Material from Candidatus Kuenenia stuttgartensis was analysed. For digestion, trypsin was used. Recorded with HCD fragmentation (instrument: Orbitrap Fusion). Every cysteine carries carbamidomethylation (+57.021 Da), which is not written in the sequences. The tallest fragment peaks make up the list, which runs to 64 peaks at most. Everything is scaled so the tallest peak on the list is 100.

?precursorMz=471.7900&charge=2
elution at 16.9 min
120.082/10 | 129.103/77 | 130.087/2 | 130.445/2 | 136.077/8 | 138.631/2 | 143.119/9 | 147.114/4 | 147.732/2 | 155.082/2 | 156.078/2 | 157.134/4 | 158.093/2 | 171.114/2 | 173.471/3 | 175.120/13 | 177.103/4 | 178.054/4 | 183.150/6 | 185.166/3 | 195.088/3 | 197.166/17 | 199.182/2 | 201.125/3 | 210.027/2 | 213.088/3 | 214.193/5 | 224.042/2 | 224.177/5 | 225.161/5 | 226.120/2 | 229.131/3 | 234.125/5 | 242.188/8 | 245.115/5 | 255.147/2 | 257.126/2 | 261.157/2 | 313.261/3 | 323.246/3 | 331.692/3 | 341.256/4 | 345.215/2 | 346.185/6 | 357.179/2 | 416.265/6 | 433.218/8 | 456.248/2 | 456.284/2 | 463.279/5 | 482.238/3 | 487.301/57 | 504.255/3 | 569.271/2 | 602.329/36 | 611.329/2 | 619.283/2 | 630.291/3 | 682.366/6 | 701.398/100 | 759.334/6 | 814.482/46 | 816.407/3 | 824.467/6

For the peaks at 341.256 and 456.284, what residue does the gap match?
Here the gap is 115.028, a match for aspartate (D) with its residue mass of 115.027.

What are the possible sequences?
KIVDAGIAR
Confidence in the match: confident

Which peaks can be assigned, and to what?
143.119 [GI-CO internal] | 158.093 [y1-NH3] | 171.114 [GI internal] | 175.120 [y1] | 214.193 [a2] | 224.177 [b2-H2O] | 225.161 [b2-NH3] | 229.131 [y2-NH3] | 242.188 [b2] | 313.261 [a3] | 323.246 [b3-H2O] | 341.256 [b3] | 357.179 [DAGI internal] | 416.265 [y4] | 456.284 [b4] | 463.279 [parent-NH3^2] | 487.301 [y5] | 602.329 [y6] | 701.398 [y7] | 814.482 [y8]

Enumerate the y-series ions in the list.
y1, y4, y5, y6, y7 and y8.

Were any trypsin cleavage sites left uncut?
1 missed, following K1.

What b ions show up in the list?
b2, b3 and b4.

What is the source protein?
Radical SAM core domain-containing protein (nirJ_4, A0A2C9CN84, Kuenenia stuttgartiensis), residues 146 to 154 (not unique: other genes encoding it, 1).